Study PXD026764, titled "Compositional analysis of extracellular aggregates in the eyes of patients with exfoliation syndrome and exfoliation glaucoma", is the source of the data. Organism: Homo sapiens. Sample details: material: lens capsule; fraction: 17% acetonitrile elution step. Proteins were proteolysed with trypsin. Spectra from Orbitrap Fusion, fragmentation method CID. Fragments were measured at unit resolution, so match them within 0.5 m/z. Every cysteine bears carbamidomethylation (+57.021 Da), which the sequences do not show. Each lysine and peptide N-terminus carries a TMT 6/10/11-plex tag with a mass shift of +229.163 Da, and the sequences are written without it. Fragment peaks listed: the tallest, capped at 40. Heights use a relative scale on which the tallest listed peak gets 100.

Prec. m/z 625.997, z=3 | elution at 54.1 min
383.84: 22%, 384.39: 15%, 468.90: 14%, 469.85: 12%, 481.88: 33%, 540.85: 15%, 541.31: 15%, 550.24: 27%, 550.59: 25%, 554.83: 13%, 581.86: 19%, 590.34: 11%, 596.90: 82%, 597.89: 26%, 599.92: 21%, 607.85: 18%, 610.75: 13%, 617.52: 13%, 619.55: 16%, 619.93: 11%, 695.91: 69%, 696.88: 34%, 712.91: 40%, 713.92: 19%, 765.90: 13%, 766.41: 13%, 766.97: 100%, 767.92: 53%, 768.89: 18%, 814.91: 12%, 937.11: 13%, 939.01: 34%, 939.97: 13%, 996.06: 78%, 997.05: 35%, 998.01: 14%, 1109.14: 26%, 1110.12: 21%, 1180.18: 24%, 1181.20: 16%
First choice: Q[-17.0265]DLGSPEGIAVDHLGR [65%]
Annotated peaks:
y7: 766.97
y5: 596.90
b8: 996.06
y6: 695.91
y7 iso1: 767.92
b5: 712.91
b8 iso1: 997.05
b7: 939.01
y6 iso1: 696.88
y4: 481.88
b9: 1109.14
y5 iso1: 597.89
b10: 1180.18
y7^2: 383.84
b9 iso1: 1110.12
b5 iso1: 713.92
b4-H2O: 607.85
b10 iso1: 1181.20
a3: 540.85
y9^2: 468.90
b9^2: 554.83
b13^2: 766.41
b7 iso1: 939.97
y9: 937.11
precursor-H2O^3: 619.93
b10^2: 590.34